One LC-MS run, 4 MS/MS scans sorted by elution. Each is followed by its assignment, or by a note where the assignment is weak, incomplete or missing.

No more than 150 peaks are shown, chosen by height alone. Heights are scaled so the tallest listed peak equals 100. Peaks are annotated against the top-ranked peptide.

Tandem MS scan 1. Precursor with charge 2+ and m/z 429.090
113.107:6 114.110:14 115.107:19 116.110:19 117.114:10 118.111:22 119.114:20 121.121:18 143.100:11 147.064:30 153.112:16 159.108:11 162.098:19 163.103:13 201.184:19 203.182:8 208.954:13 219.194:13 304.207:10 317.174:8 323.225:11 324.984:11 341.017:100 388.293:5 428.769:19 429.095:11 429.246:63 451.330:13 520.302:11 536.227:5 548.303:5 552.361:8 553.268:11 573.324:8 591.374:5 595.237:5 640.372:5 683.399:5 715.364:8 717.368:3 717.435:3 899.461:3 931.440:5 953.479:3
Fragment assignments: -
Peptide candidates: no confident match

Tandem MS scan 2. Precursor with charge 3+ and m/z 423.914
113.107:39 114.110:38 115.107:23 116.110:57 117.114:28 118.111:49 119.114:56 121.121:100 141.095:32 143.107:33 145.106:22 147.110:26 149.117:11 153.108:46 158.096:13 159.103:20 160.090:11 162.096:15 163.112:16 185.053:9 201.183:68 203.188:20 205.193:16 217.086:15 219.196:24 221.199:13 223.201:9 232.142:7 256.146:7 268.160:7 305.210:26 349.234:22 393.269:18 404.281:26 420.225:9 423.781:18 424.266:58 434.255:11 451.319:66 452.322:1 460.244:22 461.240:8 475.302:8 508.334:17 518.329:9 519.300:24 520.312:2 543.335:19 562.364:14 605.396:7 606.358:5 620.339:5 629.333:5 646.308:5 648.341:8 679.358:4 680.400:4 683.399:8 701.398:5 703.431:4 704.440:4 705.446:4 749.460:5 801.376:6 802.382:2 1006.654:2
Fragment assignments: -
Peptide candidates: no peptide assigned

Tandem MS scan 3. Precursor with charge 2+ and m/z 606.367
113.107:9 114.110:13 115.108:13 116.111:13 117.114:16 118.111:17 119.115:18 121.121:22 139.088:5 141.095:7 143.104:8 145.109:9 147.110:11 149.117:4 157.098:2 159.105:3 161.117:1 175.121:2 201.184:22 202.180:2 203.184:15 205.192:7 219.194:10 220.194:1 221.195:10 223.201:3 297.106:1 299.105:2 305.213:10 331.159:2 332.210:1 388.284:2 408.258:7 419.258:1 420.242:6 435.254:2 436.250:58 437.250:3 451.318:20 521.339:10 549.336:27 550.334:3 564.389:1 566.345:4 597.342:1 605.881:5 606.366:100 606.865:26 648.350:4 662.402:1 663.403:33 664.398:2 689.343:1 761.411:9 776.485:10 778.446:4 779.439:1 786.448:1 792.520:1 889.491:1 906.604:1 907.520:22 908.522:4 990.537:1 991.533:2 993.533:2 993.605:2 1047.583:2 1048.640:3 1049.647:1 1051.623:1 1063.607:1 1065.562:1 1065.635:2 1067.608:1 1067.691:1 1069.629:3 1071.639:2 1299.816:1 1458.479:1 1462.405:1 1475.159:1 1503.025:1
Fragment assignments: -
Peptide candidates: no reliable match

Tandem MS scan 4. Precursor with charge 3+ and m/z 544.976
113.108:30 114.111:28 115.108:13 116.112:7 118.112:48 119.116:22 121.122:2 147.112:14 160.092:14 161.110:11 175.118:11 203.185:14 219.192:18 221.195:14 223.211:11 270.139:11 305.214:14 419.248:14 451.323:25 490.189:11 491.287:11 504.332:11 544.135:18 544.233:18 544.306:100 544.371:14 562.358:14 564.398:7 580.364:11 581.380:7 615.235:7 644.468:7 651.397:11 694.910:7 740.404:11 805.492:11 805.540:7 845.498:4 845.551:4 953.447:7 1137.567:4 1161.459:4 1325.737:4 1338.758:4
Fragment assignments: -
Peptide candidates: unknown

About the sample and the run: Organism: Homo sapiens. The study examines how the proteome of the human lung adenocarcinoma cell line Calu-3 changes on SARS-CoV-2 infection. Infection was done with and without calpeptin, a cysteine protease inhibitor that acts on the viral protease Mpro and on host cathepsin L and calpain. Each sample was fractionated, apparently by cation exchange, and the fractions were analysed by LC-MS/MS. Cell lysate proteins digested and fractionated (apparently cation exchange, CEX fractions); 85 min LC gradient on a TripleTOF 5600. Sample conditions: strain: Calu-3; material: cells. Protease for the digest: trypsin. Which instrument? TripleTOF 5600.